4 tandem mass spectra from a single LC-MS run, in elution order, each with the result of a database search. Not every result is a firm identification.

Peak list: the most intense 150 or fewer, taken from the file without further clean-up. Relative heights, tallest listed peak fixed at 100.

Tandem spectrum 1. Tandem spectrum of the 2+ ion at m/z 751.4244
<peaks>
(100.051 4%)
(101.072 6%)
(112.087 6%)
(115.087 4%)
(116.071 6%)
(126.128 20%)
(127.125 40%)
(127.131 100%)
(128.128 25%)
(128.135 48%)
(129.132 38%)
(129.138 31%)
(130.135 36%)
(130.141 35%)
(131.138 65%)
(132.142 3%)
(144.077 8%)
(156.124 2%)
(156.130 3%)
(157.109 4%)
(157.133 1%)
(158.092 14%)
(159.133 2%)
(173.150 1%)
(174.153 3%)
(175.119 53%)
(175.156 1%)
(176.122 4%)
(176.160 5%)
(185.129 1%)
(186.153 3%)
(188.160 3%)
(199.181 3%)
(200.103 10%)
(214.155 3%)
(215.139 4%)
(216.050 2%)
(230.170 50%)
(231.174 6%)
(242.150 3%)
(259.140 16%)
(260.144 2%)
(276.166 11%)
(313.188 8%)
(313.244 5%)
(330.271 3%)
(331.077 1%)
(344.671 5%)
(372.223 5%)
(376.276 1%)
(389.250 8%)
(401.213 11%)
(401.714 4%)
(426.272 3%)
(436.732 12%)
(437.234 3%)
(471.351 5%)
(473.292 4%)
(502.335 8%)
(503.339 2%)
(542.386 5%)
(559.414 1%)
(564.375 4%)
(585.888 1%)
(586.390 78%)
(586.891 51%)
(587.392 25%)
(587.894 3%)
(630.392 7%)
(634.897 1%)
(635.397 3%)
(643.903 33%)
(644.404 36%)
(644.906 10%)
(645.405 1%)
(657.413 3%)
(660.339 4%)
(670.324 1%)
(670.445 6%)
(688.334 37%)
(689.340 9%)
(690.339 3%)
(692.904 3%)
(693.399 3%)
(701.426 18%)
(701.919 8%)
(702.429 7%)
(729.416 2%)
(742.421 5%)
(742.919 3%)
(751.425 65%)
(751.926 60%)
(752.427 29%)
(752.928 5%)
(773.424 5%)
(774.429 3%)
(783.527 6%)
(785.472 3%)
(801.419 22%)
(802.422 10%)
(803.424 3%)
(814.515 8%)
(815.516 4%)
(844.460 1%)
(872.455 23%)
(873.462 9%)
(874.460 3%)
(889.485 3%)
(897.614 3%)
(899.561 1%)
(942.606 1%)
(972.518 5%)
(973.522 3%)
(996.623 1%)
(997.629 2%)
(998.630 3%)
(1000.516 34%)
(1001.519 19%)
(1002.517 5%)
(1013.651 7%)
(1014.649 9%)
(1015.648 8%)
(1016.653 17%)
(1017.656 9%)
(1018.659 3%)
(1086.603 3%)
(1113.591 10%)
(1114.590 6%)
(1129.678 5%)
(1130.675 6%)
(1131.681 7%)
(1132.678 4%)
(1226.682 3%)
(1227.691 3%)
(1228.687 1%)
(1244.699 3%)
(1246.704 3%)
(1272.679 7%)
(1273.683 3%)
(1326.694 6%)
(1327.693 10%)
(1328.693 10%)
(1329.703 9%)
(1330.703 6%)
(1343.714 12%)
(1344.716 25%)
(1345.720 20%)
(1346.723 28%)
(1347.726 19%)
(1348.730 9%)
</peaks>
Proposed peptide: [+229.1629]-DDK[+100.0160]LAQLITR
Posterior probability: 85%
Competing matches: none
Chemical formula: C62[13C]4H113N16[15N]O22
Mass error: -0.5 ppm
Backbone bonds with an ion: 7 of 9
Fragment assignments: 175.119 (y1) | 276.166 (y2) | 389.250 (y3) | 502.335 (y4) | 630.392 (y5) | 701.426 (y6) | 814.515 (y7) | 688.334 (b3) | 801.419 (b4) | 872.455 (b5) | 436.732 (b5++) | 1000.516 (b6) | 1113.591 (b7) | 1226.682 (b8) | 157.109 (y1-H2O) | 158.092 (y1-NH3) | 259.140 (y2-NH3) | 372.223 (y3-NH3) | 670.324 (b3-H2O) | 660.339 (a3) | 773.424 (a4) | 844.460 (a5) | 972.518 (a6) | 742.421 (precursor-H2O++) | 751.425 (precursor++) | 313.188 (internal-LAQ) | 426.272 (internal-LAQL) | 101.072 (imm(Q)) | 112.087 (imm(R-NH3)) | 230.170 (tag ion) | 126.128 (reporter ion) | 127.125 (reporter ion) | 127.131 (reporter ion) | 128.128 (reporter ion) | 128.135 (reporter ion) | 129.132 (reporter ion) | 129.138 (reporter ion) | 130.135 (reporter ion) | 130.141 (reporter ion) | 131.138 (reporter ion) | 132.142 (reporter ion iso1) | 176.122 (y1 iso1) | 231.174 (tag ion iso1) | 260.144 (y2-NH3 iso1) | 437.234 (b5++ iso1) | 503.339 (y4 iso1) | 689.340 (b3 iso1) | 690.339 (b3 iso2) | 702.429 (y6 iso1) | 742.919 (precursor-H2O++ iso1) | 751.926 (precursor++ iso1) | 752.427 (precursor++ iso2) | 752.928 (precursor++ iso3) | 774.429 (a4 iso1) | 802.422 (b4 iso1) | 803.424 (b4 iso2) | 815.516 (y7 iso1) | 873.462 (b5 iso1) | 874.460 (b5 iso2) | 973.522 (a6 iso1) | 1001.519 (b6 iso1) | 1002.517 (b6 iso2) | 1114.590 (b7 iso1) | 1227.691 (b8 iso1) | 1228.687 (b8 iso2)

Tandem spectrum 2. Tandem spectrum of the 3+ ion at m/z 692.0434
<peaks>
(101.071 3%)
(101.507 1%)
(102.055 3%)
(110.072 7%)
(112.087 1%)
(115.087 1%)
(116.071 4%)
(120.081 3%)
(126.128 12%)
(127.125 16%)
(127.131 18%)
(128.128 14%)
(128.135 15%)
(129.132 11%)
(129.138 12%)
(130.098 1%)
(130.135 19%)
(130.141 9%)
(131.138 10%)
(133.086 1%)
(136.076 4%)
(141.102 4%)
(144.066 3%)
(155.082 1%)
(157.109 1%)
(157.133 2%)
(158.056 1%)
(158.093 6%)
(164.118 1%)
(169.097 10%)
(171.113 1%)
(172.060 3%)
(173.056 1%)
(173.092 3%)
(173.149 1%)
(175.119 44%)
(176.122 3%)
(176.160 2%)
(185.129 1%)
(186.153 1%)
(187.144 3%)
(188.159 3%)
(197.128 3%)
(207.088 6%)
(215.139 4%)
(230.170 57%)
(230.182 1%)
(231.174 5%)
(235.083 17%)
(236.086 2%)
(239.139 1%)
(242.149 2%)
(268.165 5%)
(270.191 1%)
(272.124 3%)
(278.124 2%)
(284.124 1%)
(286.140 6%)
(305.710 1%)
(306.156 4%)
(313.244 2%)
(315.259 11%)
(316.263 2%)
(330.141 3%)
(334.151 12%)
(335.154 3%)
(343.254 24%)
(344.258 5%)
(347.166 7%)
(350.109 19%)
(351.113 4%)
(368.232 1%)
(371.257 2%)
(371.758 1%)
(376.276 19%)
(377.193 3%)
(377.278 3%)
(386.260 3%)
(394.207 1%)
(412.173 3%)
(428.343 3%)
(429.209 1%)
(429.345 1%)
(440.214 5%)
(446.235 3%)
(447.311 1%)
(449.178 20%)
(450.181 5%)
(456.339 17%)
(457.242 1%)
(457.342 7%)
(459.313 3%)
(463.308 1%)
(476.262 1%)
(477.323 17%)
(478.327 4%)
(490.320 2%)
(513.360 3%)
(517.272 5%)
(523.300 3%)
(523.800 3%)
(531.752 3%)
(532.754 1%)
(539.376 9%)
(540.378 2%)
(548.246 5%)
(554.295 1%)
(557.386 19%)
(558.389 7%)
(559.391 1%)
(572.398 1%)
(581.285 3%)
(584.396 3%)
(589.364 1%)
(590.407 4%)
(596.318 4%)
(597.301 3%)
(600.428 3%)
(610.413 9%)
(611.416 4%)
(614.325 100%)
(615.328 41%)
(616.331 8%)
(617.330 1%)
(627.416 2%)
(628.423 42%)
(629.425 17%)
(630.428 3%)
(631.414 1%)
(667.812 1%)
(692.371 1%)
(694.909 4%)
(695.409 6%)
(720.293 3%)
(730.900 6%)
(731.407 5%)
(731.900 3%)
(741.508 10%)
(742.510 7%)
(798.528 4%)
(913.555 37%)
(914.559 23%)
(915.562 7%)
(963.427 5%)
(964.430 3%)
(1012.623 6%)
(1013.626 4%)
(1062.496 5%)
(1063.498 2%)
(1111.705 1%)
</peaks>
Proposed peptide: [+229.1629]-LITAIGDVVN[-17.0265]HDPAVGDR
Posterior probability: 70%
Competing matches: none
Fragment assignments: 175.119 (y1) | 347.166 (y3) | 446.235 (y4) | 517.272 (y5) | 614.325 (y6) | 963.427 (y9) | 1062.496 (y10) | 531.752 (y10++) | 581.285 (y11++) | 343.254 (b1) | 456.339 (b2) | 557.386 (b3) | 628.423 (b4) | 741.508 (b5) | 798.528 (b6) | 913.555 (b7) | 1012.623 (b8) | 730.900 (b12++) | 157.109 (y1-H2O) | 158.093 (y1-NH3) | 330.141 (y3-NH3) | 429.209 (y4-NH3) | 596.318 (y6-H2O) | 597.301 (y6-NH3) | 539.376 (b3-H2O) | 610.413 (b4-H2O) | 315.259 (a1) | 428.343 (a2) | 600.428 (a4) | 141.102 (internal-PA-CO) | 155.082 (internal-TA-H2O) | 157.133 (internal-AI-CO) | 169.097 (internal-PA) | 171.113 (internal-IG) | 173.056 (internal-GD) | 173.092 (internal-TA) | 185.129 (internal-AI) | 187.144 (internal-IT-CO) | 197.128 (internal-IT-H2O) | 207.088 (internal-N[-17.0265]H-CO) | 215.139 (internal-IT) | 235.083 (internal-N[-17.0265]H) | 242.149 (internal-AIG) | 268.165 (internal-PAV) | 272.124 (internal-GDV) | 284.124 (internal-DPA) | 286.140 (internal-IGD) | 334.151 (internal-VN[-17.0265]H) | 350.109 (internal-N[-17.0265]HD) | 440.214 (internal-PAVGD) | 449.178 (internal-VN[-17.0265]HD) | 110.072 (imm(H)) | 112.087 (imm(R-NH3)) | 230.170 (tag ion) | 126.128 (reporter ion) | 127.125 (reporter ion) | 127.131 (reporter ion) | 128.128 (reporter ion) | 128.135 (reporter ion) | 129.132 (reporter ion) | 129.138 (reporter ion) | 130.135 (reporter ion) | 130.141 (reporter ion) | 131.138 (reporter ion) | 176.122 (y1 iso1) | 231.174 (tag ion iso1) | 236.086 (internal-N[-17.0265]H iso1) | 316.263 (a1 iso1) | 335.154 (internal-VN[-17.0265]H iso1) | 344.258 (b1 iso1) | 351.113 (internal-N[-17.0265]HD iso1) | 429.345 (a2 iso1) | 450.181 (internal-VN[-17.0265]HD iso1) | 457.342 (b2 iso1) | 540.378 (b3-H2O iso1) | 558.389 (b3 iso1) | 559.391 (b3 iso2) | 611.416 (b4-H2O iso1) | 615.328 (y6 iso1) | 616.331 (y6 iso2) | 617.330 (y6 iso3) | 629.425 (b4 iso1) | 630.428 (b4 iso2) | 731.407 (b12++ iso1) | 742.510 (b5 iso1) | 914.559 (b7 iso1) | 915.562 (b7 iso2) | 964.430 (y9 iso1) | 1013.626 (b8 iso1) | 1063.498 (y10 iso1)

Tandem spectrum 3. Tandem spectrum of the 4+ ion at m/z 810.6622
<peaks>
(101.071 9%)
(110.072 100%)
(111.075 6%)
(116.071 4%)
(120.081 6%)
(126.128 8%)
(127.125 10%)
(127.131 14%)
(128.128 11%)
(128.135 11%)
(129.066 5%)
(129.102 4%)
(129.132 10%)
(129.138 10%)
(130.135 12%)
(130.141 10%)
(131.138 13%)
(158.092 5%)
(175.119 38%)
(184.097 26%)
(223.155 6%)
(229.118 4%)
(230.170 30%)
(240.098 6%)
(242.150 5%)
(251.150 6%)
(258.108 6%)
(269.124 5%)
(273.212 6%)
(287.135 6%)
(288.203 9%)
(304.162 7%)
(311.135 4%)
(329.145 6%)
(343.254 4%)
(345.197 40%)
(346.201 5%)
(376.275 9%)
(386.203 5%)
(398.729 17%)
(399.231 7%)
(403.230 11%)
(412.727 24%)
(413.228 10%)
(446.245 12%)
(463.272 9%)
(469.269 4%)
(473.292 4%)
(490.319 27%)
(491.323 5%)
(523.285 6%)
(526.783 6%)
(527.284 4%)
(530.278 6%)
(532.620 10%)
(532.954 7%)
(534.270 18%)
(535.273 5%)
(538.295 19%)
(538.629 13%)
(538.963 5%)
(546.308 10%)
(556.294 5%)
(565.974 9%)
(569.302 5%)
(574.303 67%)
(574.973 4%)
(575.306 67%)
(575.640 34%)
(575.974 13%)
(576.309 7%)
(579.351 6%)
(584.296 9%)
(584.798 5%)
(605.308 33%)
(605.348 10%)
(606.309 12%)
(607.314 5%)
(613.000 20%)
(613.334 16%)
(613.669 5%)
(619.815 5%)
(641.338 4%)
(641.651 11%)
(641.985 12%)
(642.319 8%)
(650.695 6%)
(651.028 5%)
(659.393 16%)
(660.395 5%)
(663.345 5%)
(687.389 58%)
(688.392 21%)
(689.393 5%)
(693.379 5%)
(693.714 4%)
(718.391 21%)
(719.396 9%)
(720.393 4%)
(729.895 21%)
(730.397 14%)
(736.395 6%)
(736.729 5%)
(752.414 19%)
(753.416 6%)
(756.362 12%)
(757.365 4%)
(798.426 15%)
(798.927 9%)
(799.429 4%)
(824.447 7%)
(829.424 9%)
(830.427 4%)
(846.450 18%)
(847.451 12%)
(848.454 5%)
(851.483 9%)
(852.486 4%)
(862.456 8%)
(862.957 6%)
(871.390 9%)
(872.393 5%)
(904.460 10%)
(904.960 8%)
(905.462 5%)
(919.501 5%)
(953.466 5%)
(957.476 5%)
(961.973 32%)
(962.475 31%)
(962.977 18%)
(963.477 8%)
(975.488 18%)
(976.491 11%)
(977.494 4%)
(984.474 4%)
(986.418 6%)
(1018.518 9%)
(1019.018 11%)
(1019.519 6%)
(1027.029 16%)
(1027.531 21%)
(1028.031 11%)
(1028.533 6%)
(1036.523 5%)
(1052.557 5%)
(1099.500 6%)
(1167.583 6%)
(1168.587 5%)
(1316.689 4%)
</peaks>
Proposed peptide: [+229.1629]-DTQLHLDDALRGQDDLK[+100.0160]EQLAMVER as its M+1 isotope
Posterior probability: 90%
Competing matches: none
Chemical formula: C133[13C]4H225N38[15N]O49S
Backbone bonds with an ion: 20 of 24
Fragment assignments: 175.119 (y1) | 304.162 (y2) | 403.230 (y3) | 534.270 (y4) | 605.308 (y5) | 718.391 (y6) | 846.450 (y7) | 975.488 (y8) | 1316.689 (y10) | 1036.523 (y17++) | 345.197 (b1) | 446.245 (b2) | 574.303 (b3) | 687.389 (b4) | 824.447 (b5) | 412.727 (b5++) | 469.269 (b6++) | 1052.557 (b7) | 526.783 (b7++) | 1167.583 (b8) | 584.296 (b8++) | 619.815 (b9++) | 904.460 (b14++) | 961.973 (b15++) | 641.651 (b15+++) | 1018.518 (b16++) | 158.092 (y1-NH3) | 287.135 (y2-NH3) | 386.203 (y3-NH3) | 829.424 (y7-NH3) | 957.476 (y8-H2O) | 556.294 (b3-H2O) | 953.466 (b15-NH3++) | 546.308 (a3) | 659.393 (a4) | 223.155 (internal-LH-CO) | 229.118 (internal-LD) | 240.098 (internal-EQ-H2O) | 242.150 (internal-QL) | 251.150 (internal-LH) | 258.108 (internal-EQ) | 101.071 (imm(Q)) | 110.072 (imm(H)) | 230.170 (tag ion) | 126.128 (reporter ion) | 127.125 (reporter ion) | 127.131 (reporter ion) | 128.128 (reporter ion) | 128.135 (reporter ion) | 129.132 (reporter ion) | 129.138 (reporter ion) | 130.135 (reporter ion) | 130.141 (reporter ion) | 131.138 (reporter ion) | 111.075 (imm(H) iso1) | 346.201 (b1 iso1) | 413.228 (b5++ iso1) | 527.284 (b7++ iso1) | 535.273 (y4 iso1) | 575.306 (b3 iso1) | 576.309 (b3 iso2) | 584.798 (b8++ iso1) | 606.309 (y5 iso1) | 607.314 (y5 iso2) | 641.985 (b15+++ iso1) | 642.319 (b15+++ iso2) | 660.395 (a4 iso1) | 688.392 (b4 iso1) | 689.393 (b4 iso2) | 719.396 (y6 iso1) | 720.393 (y6 iso2) | 830.427 (y7-NH3 iso1) | 847.451 (y7 iso1) | 848.454 (y7 iso2) | 904.960 (b14++ iso1) | 905.462 (b14++ iso2) | 962.475 (b15++ iso1) | 962.977 (b15++ iso2) | 963.477 (b15++ iso3) | 976.491 (y8 iso1) | 977.494 (y8 iso2) | 1019.018 (b16++ iso1) | 1019.519 (b16++ iso2) | 1168.587 (b8 iso1)

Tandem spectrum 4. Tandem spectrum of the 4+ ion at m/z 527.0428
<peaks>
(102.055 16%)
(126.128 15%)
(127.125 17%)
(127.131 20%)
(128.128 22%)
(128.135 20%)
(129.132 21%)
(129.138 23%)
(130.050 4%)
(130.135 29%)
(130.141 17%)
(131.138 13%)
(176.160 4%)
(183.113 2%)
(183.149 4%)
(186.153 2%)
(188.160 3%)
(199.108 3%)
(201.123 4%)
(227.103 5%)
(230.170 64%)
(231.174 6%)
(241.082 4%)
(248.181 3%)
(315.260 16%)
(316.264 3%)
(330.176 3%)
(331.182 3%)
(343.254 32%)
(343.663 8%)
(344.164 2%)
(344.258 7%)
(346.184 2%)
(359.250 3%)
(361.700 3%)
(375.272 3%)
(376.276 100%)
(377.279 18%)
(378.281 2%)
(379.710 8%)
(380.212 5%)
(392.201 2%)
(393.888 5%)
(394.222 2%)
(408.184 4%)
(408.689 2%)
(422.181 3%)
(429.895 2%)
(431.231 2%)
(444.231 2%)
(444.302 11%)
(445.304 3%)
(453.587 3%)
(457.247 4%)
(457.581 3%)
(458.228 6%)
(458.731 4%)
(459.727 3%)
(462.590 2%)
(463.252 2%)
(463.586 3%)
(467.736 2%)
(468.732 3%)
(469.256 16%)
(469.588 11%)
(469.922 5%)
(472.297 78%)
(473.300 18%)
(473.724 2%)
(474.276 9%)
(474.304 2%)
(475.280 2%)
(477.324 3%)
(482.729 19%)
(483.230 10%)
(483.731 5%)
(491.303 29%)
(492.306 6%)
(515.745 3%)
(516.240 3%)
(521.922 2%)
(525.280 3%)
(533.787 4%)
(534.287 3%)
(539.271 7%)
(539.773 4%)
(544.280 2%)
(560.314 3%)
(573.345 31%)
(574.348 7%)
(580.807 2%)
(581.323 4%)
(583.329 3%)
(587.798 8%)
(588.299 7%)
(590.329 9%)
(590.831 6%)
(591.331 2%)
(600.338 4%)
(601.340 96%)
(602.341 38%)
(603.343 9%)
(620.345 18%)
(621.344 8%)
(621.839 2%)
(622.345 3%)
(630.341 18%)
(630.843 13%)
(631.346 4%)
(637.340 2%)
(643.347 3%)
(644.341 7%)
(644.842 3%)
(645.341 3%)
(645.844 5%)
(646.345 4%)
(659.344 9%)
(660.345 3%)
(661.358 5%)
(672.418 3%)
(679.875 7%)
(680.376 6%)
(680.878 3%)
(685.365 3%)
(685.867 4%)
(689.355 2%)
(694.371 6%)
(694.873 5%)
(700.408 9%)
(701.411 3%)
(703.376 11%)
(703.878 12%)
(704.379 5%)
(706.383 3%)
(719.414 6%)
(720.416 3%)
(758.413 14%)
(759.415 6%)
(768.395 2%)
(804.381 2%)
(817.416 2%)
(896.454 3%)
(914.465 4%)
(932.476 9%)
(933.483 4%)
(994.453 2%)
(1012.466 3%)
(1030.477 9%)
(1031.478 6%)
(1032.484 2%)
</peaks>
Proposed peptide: no reliable match

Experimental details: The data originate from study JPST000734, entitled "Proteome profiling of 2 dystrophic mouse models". Material from Mus musculus was analysed. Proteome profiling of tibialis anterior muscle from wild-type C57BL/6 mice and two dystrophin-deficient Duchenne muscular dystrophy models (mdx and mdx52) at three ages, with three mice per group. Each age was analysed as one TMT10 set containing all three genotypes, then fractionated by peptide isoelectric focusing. Recorded for this sample: strain: C57BL/6 background; material: tibialis anterior muscle; health: mixed: healthy and Duchenne muscular dystrophy models; time: 80 weeks of age; multiplexed genotypes: wild type, mdx, mdx52 (3 mice each); fraction: IEF fraction 14. Protease used: trypsin. Spectra from Q Exactive, fragmentation method HCD.